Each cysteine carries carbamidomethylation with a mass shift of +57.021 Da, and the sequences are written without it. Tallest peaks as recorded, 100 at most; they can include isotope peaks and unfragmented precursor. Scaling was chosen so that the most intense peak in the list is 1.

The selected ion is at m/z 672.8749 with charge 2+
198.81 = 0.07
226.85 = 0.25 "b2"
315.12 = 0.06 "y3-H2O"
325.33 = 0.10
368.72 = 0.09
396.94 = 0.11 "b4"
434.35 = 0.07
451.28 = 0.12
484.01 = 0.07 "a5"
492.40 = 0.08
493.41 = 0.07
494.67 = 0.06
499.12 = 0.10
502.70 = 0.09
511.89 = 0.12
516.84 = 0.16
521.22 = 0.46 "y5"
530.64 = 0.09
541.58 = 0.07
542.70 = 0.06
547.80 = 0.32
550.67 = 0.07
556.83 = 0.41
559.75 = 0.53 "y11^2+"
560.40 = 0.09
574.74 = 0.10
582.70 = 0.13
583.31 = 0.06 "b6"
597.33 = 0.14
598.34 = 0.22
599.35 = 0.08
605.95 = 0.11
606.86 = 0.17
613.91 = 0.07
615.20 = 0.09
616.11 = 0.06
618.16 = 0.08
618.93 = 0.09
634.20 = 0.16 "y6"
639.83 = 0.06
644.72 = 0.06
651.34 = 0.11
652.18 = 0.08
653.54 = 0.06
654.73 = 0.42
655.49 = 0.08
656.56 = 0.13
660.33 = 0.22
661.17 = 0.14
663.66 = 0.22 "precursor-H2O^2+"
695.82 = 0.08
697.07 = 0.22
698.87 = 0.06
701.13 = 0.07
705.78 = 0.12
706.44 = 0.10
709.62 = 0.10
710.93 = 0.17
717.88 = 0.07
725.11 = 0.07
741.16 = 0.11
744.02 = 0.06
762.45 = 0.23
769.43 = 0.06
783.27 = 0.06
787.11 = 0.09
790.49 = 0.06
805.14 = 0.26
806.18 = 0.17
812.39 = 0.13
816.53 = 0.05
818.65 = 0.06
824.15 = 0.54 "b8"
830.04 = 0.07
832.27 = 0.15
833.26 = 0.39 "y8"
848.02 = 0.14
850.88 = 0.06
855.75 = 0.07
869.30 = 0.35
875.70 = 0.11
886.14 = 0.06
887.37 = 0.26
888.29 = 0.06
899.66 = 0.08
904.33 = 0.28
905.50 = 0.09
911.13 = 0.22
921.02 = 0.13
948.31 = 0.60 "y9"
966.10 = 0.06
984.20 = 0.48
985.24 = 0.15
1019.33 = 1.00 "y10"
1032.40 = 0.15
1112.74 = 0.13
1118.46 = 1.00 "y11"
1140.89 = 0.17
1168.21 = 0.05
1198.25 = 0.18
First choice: LLVADAQLSTEGK (prob. 99%)
Modified residues: none | Formula: C58H101N15O21 | Calculated mass: 1343.7296 Da | Mass error: +4.2 ppm | Explained intensity: 33% | Protein's organism: Trichococcus patagoniensis

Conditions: Sample from Trichococcus patagoniensis. Sample conditions: strain: DSM 18806T; material: cells; treatment: growth at 30 °C; extract: French press lysate, in-gel tryptic digest; fraction: gel slice b. Digestion was done with trypsin. Acquisition details: instrument LTQ Orbitrap, fragmentation CID. Expect fragment mass errors of up to 0.5 m/z.